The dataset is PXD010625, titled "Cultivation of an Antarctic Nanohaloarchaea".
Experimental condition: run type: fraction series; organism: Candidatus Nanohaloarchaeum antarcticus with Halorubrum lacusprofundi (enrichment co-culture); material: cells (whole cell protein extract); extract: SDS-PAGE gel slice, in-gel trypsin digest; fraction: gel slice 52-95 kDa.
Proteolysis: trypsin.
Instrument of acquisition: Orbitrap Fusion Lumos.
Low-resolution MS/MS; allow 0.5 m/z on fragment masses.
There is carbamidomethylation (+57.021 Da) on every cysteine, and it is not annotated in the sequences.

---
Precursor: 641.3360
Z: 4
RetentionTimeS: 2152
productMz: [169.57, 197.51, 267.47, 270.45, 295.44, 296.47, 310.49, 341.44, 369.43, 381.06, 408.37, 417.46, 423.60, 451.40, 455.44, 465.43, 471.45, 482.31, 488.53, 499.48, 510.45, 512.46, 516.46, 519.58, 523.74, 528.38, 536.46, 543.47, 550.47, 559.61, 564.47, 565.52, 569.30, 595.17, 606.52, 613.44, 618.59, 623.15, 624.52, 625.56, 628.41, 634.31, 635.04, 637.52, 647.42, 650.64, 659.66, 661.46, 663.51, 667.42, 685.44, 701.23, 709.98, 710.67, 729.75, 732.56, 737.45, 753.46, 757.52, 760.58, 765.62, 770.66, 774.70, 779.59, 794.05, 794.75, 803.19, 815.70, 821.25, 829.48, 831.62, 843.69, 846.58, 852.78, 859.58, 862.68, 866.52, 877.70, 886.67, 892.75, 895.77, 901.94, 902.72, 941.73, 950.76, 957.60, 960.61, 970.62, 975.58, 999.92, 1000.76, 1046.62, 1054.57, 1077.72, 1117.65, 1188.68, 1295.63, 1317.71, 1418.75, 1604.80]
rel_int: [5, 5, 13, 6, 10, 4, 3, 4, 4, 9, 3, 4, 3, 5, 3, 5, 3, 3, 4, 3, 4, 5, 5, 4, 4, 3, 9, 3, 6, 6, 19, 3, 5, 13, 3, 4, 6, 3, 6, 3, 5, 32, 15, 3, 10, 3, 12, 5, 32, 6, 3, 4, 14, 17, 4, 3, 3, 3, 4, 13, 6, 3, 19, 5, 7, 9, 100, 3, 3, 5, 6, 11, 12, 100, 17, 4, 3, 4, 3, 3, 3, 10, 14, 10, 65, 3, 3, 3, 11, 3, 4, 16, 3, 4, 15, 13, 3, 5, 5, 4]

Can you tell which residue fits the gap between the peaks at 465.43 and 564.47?
Gap: 99.04 | Match: valine (V) | Residue mass: 99.07

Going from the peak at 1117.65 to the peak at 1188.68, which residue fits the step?
A residue mass of 71.04, that of alanine (A), matches the observed gap of 71.03.

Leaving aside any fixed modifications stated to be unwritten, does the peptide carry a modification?
No, there is none to report.

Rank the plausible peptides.
FFIGVVPVVGETEAAAEAKHEAYK
Confidence in the match: 99%

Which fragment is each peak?
mz,ion
295.44,b2
381.06,b7++
408.37,b3
465.43,b4
510.45,y4
536.46,a5
564.47,b5
565.52,b5 13C
595.17,y11++
634.31,y18+++
647.42,y5
659.66,y12++
663.51,b6
709.98,y13++
732.56,a7
757.52,y6-H2O
760.58,b7
774.70,y14++
794.75,b16++
803.19,y15++
829.48,y7-NH3
831.62,a8
843.69,y16-H2O++
846.58,y7
852.78,y16++
859.58,b8
901.94,y17++
941.73,y18-H2O++
950.76,y18++
957.60,y8-H2O
975.58,y8
1046.62,y9
1117.65,y10
1188.68,y11
1317.71,y12
1418.75,y13
1604.80,y15

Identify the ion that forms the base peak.
Peak at m/z 852.78, assigned y16++: the last 16 residues (VGETEAAAEAKHEAYK), charge 2+.

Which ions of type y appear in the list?
y4, y5, y7, y8, y9, y10, y11, y12, y13, y14, y15, y16, y17 and y18.